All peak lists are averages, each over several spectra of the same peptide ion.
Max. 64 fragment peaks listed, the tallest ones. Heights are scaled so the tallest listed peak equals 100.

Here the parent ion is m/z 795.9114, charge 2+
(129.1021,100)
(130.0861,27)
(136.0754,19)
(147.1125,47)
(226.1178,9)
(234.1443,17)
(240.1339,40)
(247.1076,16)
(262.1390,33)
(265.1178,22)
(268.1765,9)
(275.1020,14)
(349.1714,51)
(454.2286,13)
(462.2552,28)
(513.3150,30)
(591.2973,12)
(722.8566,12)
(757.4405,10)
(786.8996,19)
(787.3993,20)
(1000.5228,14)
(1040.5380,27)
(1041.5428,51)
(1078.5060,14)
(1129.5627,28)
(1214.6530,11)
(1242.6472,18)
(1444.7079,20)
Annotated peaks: 147.1125 (y1), 262.1390 (y2), 349.1714 (y3), 462.2552 (y4), 591.2973 (y5), 1078.5060 (y9), 513.3150 (b4), 757.4405 (b6), 1000.5228 (b8), 1129.5627 (b9), 1242.6472 (b10), 1444.7079 (b12), 722.8566 (b12(2+)), 129.1021 (y1-18), 130.0861 (y1-17), 268.1765 (b2-17), 1214.6530 (a10), 786.8996 (parent-18(2+)), 787.3993 (parent-17(2+))
Leading candidate: KRLDMLNEELSDK (prob. 99%)
PTMs: none
Chemical formula: C66H115N19O24S
Monoisotopic mass: 1589.8083 Da
Bonds covered: 7 of 12
Source protein: Chaperone protein ClpB (clpB, P63284)
Protein positions: 439-451
Taxon: Escherichia coli
Order not shown by the fragments: K1-D4, M5-L6, N7-E8

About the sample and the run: The analysed material came from Escherichia coli. MS2 fragmentation method: HCD.